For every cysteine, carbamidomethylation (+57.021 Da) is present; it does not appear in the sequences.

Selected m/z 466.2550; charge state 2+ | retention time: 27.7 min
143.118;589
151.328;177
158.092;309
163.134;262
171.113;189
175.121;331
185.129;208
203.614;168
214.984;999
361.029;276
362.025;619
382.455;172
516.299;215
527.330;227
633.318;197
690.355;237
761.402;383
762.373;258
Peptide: AVASSPMLR
ID confidence: secure, 99%
Close rivals: none found
Elemental formula: C39H70N12O12S
Precursor error: -0.3 ppm
Explained intensity: 39%
Bonds covered: 4 of 8
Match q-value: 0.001
Neutral mass: 930.495 Da
Peak assignments:
175.121,y1 +R
516.299,y4 +PML
690.355,y6 +SS
761.402,y7 +A
171.113,b2 +AV
158.092,y1-NH3
143.118,a2

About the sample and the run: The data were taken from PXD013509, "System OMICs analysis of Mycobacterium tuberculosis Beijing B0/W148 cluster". The sample analysed here came from Mycobacterium tuberculosis. Proteogenomic and multi-omics characterisation of Mycobacterium tuberculosis strain RUS_B0, a representative of the Beijing B0/W148 cluster, compared with reference strain H37Rv. Label-free proteomics of cultured cells was combined with genome and RNA-seq data to find expression differences, correct gene start sites and identify new genes; the H37Rv proteome came from a separate dataset. The sample: material: cells; medium: Middlebrook 7H9 with OADC; extract: whole-cell lysate, in-gel trypsin digest. enzyme=trypsin. Mass spectrometer: Q Exactive.